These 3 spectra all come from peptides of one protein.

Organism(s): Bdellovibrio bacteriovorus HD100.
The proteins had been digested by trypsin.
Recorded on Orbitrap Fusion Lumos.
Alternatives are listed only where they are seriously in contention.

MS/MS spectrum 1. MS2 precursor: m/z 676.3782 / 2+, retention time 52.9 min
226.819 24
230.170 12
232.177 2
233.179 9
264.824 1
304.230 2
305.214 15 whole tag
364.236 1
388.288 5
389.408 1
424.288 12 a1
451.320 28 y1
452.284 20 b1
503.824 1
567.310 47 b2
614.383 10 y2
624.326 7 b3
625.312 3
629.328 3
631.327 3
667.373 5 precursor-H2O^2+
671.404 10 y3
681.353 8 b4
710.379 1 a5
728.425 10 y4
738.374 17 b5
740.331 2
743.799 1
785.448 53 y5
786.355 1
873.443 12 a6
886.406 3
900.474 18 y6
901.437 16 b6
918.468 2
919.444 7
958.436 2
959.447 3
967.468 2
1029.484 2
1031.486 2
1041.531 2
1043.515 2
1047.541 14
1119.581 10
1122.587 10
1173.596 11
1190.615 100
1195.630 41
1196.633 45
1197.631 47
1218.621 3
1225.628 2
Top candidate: [+304.2071]-FDGGGYK[+304.2071] (99%)

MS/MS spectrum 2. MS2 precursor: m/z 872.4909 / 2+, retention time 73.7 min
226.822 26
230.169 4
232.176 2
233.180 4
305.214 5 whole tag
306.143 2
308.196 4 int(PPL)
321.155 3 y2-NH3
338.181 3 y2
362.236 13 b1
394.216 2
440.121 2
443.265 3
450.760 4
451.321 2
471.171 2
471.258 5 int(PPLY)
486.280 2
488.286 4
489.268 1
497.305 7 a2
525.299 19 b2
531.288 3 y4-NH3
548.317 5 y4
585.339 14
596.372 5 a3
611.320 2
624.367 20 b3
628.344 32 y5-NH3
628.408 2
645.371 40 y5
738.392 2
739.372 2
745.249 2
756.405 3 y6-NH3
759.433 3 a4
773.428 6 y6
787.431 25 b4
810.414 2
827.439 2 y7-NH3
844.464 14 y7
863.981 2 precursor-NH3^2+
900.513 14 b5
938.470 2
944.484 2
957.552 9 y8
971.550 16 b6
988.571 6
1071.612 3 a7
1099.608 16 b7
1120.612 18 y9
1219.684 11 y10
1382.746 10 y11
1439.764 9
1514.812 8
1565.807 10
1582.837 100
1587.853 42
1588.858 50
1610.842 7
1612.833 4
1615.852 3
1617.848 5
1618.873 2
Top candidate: [+304.2071]-GYVYIAQPPLYR (99%)

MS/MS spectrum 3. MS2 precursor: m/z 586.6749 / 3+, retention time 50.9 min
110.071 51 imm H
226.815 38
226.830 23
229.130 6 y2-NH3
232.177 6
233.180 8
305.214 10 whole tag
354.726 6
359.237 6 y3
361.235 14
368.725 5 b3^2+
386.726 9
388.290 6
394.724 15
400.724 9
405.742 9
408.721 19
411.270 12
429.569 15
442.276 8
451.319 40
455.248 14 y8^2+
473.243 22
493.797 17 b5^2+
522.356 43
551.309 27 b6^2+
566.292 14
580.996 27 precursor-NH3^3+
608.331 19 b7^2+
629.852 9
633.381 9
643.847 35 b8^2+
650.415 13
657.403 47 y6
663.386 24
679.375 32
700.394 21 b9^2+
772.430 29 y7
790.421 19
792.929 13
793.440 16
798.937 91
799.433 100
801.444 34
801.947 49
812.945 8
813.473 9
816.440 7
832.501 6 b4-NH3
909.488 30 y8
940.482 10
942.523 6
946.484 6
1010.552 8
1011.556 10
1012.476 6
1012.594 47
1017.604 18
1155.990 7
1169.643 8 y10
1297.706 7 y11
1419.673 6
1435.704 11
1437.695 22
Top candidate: [+304.2071]-RQFIHDNALLAR (99%)

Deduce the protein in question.
DNA gyrase subunit B (gyrB, Q6MRR8).

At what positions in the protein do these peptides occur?
FDGGGYK (107-113), GYVYIAQPPLYR (529-540), RQFIHDNALLAR (791-802).

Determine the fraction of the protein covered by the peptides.
The protein has 806 residues and they cover 31 of them (4%).